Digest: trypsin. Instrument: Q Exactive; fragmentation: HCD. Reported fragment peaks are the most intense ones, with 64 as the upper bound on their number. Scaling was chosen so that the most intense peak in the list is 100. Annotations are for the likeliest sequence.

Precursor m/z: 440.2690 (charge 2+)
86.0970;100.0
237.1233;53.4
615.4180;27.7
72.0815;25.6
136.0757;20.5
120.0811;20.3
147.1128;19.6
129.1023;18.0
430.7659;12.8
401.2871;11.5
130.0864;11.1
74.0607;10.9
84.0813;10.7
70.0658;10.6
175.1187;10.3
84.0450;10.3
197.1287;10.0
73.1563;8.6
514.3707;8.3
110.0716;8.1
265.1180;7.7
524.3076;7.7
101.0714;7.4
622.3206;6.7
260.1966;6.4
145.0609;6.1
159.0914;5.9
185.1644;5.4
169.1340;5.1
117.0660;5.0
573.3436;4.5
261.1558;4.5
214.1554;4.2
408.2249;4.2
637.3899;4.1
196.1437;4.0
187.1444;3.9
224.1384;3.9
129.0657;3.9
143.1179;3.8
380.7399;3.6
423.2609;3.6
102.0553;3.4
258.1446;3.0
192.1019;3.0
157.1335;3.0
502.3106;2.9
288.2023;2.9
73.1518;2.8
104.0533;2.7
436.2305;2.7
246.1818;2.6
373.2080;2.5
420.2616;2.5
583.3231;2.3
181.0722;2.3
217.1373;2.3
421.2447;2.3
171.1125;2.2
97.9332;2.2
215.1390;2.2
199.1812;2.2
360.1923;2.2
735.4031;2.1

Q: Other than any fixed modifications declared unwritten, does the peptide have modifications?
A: No.

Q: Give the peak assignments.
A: 175.1187 [y1], 288.2023 [y2], 401.2871 [y3], 514.3707 [y4], 615.4180 [y5], 265.1180 [b2], 380.7399 [y6-H2O²⁺], 74.0607 [a1], 237.1233 [a2], 187.1444 [int. TI-CO], 197.1287 [int. TI-H2O], 215.1390 [int. TI], 86.0970 [immonium L/I], 136.0757 [immonium Y]

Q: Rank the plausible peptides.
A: TYTIIIR
Certainty: 98%